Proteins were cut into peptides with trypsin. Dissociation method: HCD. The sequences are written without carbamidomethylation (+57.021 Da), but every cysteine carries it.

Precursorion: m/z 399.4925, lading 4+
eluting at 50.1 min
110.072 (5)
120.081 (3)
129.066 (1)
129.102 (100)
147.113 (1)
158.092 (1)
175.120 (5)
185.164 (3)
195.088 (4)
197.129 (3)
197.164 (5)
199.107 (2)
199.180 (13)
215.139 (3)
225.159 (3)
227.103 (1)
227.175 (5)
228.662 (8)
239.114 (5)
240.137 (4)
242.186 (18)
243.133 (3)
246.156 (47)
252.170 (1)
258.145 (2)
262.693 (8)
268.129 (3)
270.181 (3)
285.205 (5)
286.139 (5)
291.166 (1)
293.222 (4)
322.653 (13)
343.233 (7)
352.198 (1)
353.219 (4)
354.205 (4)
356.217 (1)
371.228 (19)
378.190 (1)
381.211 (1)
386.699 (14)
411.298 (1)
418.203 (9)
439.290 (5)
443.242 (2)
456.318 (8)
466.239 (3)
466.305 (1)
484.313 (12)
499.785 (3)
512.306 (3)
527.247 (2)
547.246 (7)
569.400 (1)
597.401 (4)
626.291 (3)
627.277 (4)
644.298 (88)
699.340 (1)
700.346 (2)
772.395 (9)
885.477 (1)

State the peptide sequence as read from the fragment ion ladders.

The precursor at m/z 399.4925, charge 4+, has a neutral mass of 1593.941 Da.

y series from the C-terminal end, starting value H2O + H+ (19.018):
y1 175.120: +156.102 = R
y2 246.156: +71.036 = A
y4 418.203: +172.047 = possibly D + G
y5 547.246: +129.043 = E
y6 644.298: +97.052 = P
y7 772.395: +128.097 = K
y8 885.477: +113.082 = L/I
Taking the last y ion from MH+ leaves 709.47 = a gap that this step does not resolve

From the N-terminus, the b series, with one proton (1.007) as its origin:
b2 242.186: +241.179 = possibly K + L/I
b3 371.228: +129.042 = E
b4 484.313: +113.085 = L/I
b5 597.401: +113.088 = L/I

Between the cleavages of b 597.401 and y 885.477, by the precursor mass: 113.08 = L/I

The steps fix [241.179 Da]ELLLLKPE[172.047 Da]AR, where a mass stands for residues that they leave open. L is written for L/I.

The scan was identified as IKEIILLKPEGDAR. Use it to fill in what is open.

IK accounts for the 241.179 gap (calc. 241.179).
GD accounts for the 172.047 gap (calc. 172.048).
Its calculated mass is 1593.945 Da, and the precursor gives 1593.941.

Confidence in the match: 0.99
Fragment assignments: 644.298 (y6); 246.156 (y2); 371.228 (b3); 242.186 (b2); 386.699 (y7^2); 199.180 (int II-CO); 322.653 (y6^2); 484.313 (b4); 418.203 (y4); 772.395 (y7); 456.318 (a4); 343.233 (a3); 547.246 (y5); 227.175 (int II); 175.120 (y1); 353.219 (b3-H2O); 354.205 (b3-NH3); 597.401 (b5); 627.277 (y6-NH3); 243.133 (int EI); 225.159 (b2-NH3); 626.291 (y6-H2O); 215.139 (int EI-CO); 499.785 (y9^2); 258.145 (int KE); 199.107 (int PE-CO); 443.242 (y8^2); 356.217 (int EII); 158.092 (y1-NH3); 466.305 (b4-H2O); 227.103 (int PE); 378.190 (y7-NH3^2); 569.400 (a5); 885.477 (y8)